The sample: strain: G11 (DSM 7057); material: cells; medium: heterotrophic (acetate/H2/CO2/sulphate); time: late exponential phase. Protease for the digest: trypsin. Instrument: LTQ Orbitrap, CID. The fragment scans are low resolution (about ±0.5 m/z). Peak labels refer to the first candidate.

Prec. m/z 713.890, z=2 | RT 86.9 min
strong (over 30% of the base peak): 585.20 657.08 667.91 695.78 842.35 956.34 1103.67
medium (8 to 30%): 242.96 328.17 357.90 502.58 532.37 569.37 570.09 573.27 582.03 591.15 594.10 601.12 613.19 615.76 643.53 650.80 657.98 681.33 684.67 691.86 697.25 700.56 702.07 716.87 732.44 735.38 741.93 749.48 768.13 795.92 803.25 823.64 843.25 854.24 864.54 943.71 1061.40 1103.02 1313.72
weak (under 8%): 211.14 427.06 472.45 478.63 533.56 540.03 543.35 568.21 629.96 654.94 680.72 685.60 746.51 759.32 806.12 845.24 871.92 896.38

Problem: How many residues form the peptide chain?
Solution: Number of residues: 14.

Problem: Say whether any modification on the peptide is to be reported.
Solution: None.

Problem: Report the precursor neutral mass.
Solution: Multiplying (m/z − 1.00728) by 2 gives a neutral mass of 1425.765 Da.

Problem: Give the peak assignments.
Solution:
| m/z | ion |
|---|---|
| 573.27 | y6 |
| 842.35 | y9 |
| 956.34 | y10 |
| 478.63 | y10 2+ |
| 1103.67 | y11 |
| 1313.72 | y13 |
| 657.08 | y13 2+ |
| 211.14 | b2 |
| 585.20 | b5 |
| 854.24 | b8 |
| 543.35 | y11-H2O 2+ |
| 568.21 | b5-NH3 |
| 843.25 | y9 isotope |

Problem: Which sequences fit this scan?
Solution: LPIFNPGDAAQGVK
Estimated confidence: 99%

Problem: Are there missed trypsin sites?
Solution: No.

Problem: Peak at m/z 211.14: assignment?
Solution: The ion b2 gives the peak at m/z 211.14; it corresponds to the first 2 residues (LP), charge 1+.

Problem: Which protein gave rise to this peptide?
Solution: C-GCAxxG-C-C family (Seleno)protein (Defa_00360, A0ABQ0E491), residues 153 to 166.

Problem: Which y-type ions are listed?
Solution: y6, y9, y10, y11 and y13.